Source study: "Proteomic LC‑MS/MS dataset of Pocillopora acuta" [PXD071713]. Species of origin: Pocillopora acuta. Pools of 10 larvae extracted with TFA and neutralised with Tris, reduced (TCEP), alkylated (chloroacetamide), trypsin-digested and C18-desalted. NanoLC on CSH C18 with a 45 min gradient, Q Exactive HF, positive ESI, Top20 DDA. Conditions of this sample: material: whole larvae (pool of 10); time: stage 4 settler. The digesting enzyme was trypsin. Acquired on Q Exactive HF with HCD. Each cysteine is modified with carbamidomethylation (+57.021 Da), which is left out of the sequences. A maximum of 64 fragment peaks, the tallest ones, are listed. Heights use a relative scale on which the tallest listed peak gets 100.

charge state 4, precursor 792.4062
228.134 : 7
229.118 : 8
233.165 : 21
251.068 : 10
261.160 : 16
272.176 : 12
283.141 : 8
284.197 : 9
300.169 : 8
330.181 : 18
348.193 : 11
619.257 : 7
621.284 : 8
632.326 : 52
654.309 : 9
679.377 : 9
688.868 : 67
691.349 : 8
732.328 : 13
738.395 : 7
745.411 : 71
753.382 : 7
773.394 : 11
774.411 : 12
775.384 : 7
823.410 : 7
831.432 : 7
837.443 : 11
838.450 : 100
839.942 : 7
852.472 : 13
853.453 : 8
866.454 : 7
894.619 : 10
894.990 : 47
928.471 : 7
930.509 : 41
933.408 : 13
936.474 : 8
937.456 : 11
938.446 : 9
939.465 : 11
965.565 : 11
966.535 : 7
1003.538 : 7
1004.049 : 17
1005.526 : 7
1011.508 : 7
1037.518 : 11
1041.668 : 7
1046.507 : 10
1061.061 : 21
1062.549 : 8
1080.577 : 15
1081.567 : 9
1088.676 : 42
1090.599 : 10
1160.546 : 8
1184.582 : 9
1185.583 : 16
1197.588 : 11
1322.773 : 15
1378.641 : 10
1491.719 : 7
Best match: DKCGSAISNLNFAIWILGNFGTVEEVRR, good
Modifications: only the fixed ones
Molecular formula: C140H220N40O42S
Theoretical neutral mass: 3165.6030 Da
Precursor mass error: -2.3 ppm
Bond coverage: 11 of 27
Order not shown by the fragments: D1-A6, S8-N9, G18-R28
Ions assigned:
y11 2+: 632.326
y12 2+: 688.868
y13 2+: 745.411
y14 2+: 838.450
y15 2+: 894.990
y16 2+: 930.509
y17 2+: 1004.049
y18 2+: 1061.061
b6: 619.257
b7: 732.328
b9: 933.408
b10: 1046.507
b11: 1160.546
b12 2+: 654.309
b13: 1378.641
b14: 1491.719
y8-NH3: 928.471
internal NL: 228.134
internal VE: 229.118
internal IW-CO: 272.176
internal ILG: 284.197
internal IW: 300.169